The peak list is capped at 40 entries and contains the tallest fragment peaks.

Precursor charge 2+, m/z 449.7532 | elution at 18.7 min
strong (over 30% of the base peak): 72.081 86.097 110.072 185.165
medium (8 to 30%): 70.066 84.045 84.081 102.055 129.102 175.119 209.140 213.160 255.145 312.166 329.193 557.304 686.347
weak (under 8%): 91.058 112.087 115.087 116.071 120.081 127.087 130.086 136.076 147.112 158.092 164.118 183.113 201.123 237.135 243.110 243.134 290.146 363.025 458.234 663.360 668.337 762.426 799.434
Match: VIEVEGPR
Posterior probability: 99%
Molecular formula: C39H67N11O13
Calculated monoisotopic mass: 897.4920 Da
Mass error: -0.1 ppm
Share of listed intensity explained: 72%
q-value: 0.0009
Observed mass: 897.492 Da
Order not shown by the fragments: G6-P7
Assignments: imm(P) at 70.066, imm(V) at 72.081, imm(E-H2O) at 84.045, imm(L/I) at 86.097, imm(E) at 102.055, imm(R-NH3) at 112.087, y1-NH3 at 158.092, y1 at 175.119, a2 at 185.165, b2 at 213.160, int(IE) at 243.134, y2-NH3 at 255.145, y3-NH3 at 312.166, y3 at 329.193, y4 at 458.234, y5 at 557.304, y6-H2O at 668.337, y6 at 686.347, y7 at 799.434

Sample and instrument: enzyme=trypsin. Tandem mass spectra were obtained by HCD.